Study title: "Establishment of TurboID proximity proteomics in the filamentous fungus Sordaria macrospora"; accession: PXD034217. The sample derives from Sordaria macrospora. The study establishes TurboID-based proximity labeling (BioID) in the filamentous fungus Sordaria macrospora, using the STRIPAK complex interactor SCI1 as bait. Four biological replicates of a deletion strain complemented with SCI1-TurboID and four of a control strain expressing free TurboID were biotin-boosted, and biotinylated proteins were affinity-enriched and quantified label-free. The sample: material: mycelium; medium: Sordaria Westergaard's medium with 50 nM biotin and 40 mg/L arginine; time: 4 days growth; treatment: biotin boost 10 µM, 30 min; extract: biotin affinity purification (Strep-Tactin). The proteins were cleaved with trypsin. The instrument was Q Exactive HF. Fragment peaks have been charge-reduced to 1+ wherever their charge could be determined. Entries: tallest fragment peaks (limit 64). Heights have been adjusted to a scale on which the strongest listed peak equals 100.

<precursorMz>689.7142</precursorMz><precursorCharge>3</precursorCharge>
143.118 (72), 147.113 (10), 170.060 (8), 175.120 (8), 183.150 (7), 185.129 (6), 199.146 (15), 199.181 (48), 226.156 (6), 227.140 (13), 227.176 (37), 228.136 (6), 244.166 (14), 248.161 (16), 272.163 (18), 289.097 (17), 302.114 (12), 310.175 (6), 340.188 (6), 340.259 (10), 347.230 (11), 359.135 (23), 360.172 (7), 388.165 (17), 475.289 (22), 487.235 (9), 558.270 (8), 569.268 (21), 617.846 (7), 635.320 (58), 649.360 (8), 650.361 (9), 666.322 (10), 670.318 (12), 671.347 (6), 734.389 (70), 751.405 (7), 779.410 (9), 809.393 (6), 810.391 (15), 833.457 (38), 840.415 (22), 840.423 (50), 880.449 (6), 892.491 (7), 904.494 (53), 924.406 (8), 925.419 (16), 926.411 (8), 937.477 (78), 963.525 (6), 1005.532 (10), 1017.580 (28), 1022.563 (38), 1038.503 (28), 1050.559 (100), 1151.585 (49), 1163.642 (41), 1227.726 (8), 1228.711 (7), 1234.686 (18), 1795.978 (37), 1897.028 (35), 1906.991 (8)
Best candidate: [+57.0215]-LTAERPDPILAVVC[+57.0215]GAVTK
P(correct): 0.65
Other contenders: LTAERPD[+57.0215]PILAVVC[+57.0215]GAVTK [0.05]; something else [0.30]
Too few site-determining ions to place the modification firmly.
Peak labels (first sequence): y1+ +K at 147.113, y2+ +T at 248.161, y3+ +V at 347.230, y5+ +GA at 475.289, y6+ +C[+57.0215] at 635.320, y7+ +V at 734.389, y8+ +V at 833.457, y9+ +A at 904.494, y10+ +L at 1017.580, y12+ +PI at 1227.726, y17+ at 1795.978, y18+ +T at 1897.028, b2+ +[+57.0215]-LT at 272.163, b7+ at 840.423, b8+ +P at 937.477, b9+ +I at 1050.559, b10+ +L at 1163.642, b11+ +A at 1234.686, b11++ at 617.846, a1+ at 143.118, a2+ at 244.166, a9+ at 1022.563, int LA at 185.129, int VV at 199.146, int IL-CO at 199.181, int IL at 227.176, int GAV at 228.136, int C[+57.0215]GA at 289.097, int VC[+57.0215]GA at 388.165